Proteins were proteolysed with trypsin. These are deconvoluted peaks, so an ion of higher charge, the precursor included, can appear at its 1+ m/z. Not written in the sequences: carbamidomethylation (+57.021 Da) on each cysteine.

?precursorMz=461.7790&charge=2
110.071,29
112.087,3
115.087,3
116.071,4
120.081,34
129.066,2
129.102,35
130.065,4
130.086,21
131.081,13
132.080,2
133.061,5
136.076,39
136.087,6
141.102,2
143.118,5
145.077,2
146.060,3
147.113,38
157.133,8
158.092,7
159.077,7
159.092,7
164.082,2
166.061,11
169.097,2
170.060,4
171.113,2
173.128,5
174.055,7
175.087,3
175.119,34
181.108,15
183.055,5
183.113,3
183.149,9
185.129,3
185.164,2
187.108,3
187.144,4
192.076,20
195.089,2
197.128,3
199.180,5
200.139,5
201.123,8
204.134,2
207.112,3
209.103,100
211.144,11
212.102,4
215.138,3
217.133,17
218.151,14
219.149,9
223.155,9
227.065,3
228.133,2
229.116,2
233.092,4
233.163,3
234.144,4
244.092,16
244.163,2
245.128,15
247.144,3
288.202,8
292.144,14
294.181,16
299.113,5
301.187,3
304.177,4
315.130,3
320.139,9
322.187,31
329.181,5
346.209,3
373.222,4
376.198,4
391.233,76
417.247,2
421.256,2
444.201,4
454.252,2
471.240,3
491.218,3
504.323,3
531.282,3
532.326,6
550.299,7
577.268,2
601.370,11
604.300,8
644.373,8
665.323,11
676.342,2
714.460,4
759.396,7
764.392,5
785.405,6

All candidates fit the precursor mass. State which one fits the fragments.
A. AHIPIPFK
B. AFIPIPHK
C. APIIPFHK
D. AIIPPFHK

Best fit: A
Matches among the b and y ions: 10 for A, 1 for B, 2 for C and 2 for D.

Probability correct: 0.99
Peak annotations:
147.113	y1+
294.181	y2+
391.233	y3+
504.323	y4+
601.370	y5+
301.187	y5++
714.460	y6+
209.103	b2+
322.187	b3+
532.326	b5+
129.102	y1-H2O+
130.086	y1-NH3+
373.222	y3-H2O+
304.177	b3-H2O+
181.108	a2+
183.149	IP-CO internal
211.144	IP internal
217.133	PF-CO internal
245.128	PF internal
110.071	H immonium
120.081	F immonium